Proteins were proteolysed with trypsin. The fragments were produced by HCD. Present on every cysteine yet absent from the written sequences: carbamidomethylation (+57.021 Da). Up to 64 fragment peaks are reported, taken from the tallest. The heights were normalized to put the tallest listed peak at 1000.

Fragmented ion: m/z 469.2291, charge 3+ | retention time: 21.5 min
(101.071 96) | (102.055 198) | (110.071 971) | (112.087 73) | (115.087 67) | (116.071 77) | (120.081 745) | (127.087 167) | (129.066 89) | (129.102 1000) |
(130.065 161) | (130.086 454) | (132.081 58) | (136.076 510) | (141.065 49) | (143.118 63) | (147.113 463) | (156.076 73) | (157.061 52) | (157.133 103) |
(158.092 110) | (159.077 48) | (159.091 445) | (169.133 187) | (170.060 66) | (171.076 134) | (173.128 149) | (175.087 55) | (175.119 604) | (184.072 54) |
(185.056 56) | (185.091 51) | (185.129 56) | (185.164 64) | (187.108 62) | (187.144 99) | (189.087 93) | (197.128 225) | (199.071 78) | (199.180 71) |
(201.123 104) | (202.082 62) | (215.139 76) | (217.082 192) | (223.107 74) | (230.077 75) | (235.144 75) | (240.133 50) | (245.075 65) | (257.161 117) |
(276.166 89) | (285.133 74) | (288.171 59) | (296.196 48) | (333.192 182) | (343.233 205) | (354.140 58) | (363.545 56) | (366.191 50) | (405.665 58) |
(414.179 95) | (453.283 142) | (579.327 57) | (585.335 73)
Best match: KTDESEHFVWK [probable]
Theoretical neutral mass: 1404.6674 Da
Mass error: -1.4 ppm
Share of listed intensity explained: 46%
Bonds covered: 3 of 10
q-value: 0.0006
Peak identities:
  102.055 imm. E
  110.071 imm. H
  120.081 imm. F
  129.102 y1-H2O
  130.086 y1-NH3
  147.113 y1
  159.091 imm. W
  333.192 y2
  354.140 internal SEH
  405.665 b7-NH3++
  414.179 b7++
  579.327 y4